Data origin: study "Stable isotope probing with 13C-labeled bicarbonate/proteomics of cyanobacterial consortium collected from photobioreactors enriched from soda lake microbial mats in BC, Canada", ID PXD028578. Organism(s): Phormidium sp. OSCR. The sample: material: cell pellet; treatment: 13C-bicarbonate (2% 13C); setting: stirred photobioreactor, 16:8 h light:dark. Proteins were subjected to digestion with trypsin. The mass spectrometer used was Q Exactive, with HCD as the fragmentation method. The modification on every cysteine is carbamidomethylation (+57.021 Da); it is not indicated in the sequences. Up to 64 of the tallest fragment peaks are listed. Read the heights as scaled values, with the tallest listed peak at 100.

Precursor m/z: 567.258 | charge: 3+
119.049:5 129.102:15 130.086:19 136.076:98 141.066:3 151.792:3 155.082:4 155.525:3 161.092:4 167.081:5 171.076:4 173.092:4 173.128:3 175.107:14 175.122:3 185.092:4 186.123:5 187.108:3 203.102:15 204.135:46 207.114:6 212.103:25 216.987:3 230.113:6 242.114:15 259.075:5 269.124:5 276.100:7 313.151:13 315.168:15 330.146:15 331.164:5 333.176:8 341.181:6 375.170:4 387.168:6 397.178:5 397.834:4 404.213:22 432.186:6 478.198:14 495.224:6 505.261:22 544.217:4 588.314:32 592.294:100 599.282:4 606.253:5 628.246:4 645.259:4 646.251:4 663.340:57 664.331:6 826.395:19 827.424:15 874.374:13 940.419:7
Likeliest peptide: TTQM[Oxidation]QGPNYASTAEGK
Posterior probability: 99%
Theoretical neutral mass: 1698.7519 Da
Share of listed intensity explained: 77%
Bonds covered: 11 of 15
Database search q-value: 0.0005
Observed mass: 1698.752 Da
Cleavage: one end was not made by the enzyme
Peak annotations: {"129.102": "y1-18", "130.086": "y1-17", "136.076": "Imm-Y", "155.082": "int GP", "173.092": "int TA", "175.107": "a2", "185.092": "b2-18", "186.123": "y2-18", "187.108": "y2-17", "203.102": "b2", "204.135": "y2", "212.103": "int PN", "230.113": "int TQ", "269.124": "int GPN", "276.100": "int QM[Oxidation]", "313.151": "b3-18", "315.168": "y3-18", "331.164": "b3", "333.176": "y3", "404.213": "y4", "432.186": "int GPNY", "478.198": "b4", "505.261": "y5", "592.294": "y6", "599.282": "b6-64", "606.253": "b5", "645.259": "b6-18", "646.251": "b6-17", "663.340": "y7", "826.395": "y8", "874.374": "b8"}